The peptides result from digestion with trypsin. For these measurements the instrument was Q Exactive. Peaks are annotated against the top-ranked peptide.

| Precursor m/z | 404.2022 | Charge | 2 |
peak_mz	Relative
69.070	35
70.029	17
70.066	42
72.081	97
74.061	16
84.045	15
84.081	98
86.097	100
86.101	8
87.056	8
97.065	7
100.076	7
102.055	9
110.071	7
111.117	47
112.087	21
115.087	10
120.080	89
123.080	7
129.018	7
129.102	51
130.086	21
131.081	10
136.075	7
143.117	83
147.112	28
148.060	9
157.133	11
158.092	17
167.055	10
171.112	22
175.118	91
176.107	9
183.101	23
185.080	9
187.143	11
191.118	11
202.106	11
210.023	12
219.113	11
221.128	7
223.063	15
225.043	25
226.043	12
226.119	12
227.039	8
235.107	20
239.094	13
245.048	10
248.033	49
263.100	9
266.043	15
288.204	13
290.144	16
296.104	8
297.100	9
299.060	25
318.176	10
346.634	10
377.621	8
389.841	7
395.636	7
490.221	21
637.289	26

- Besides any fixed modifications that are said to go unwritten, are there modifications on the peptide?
  None.

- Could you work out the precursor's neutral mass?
  First m/z − 1.00728, then × 2: 806.390 Da.

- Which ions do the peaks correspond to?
  175.118 -> y(1), 290.144 -> y(2), 490.221 -> y(4), 637.289 -> y(5), 171.112 -> b(2), 318.176 -> b(3), 158.092 -> y(1)-NH3, 143.117 -> a(2), 72.081 -> immonium V, 84.045 -> immonium E-H2O, 102.055 -> immonium E, 112.087 -> immonium R-NH3, 120.080 -> immonium F

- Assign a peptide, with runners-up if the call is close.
  AVFAEDR [0.85]

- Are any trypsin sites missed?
  It has none.

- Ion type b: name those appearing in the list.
  b2 and b3.

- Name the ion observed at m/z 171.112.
  m/z 171.112, ion b(2), the first 2 residues (AV), charge 1+.